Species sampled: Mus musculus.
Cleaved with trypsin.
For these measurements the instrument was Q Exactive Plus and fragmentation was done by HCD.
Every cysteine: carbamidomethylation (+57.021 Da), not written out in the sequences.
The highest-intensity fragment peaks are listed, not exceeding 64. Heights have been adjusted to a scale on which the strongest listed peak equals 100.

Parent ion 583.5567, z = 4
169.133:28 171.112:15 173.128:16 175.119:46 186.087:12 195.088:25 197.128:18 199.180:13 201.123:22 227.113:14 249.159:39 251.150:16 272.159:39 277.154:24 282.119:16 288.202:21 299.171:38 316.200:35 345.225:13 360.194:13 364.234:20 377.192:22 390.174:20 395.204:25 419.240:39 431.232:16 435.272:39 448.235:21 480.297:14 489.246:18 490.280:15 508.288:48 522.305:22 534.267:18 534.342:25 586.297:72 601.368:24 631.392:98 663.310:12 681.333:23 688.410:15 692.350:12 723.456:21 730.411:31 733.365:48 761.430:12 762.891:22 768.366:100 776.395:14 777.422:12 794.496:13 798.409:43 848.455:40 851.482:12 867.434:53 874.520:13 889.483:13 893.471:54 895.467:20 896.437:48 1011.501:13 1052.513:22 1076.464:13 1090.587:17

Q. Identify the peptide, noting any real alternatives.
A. GHSLLPTTPEAHTDGSVPVFIR
Match confidence: 99%

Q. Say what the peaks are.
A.
y(1) 175.119
b(2) 195.088
b(3) 282.119
y(2) 288.202
y(5)²⁺ 316.200
b(4)-H2O 377.192
b(4) 395.204
y(3) 435.272
b(13)³⁺ 448.235
b(5)-H2O 490.280
b(5) 508.288
y(4) 534.342
y(5) 631.392
y(14)²⁺ 762.891
y(8) 874.520
y(10) 1090.587

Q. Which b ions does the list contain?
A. b2, b3, b4, b5 and b13.

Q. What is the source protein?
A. Malonate--CoA ligase ACSF3, mitochondrial (Acsf3, Q3URE1), residues 28 to 49.

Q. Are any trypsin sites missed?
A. Missed sites: 0.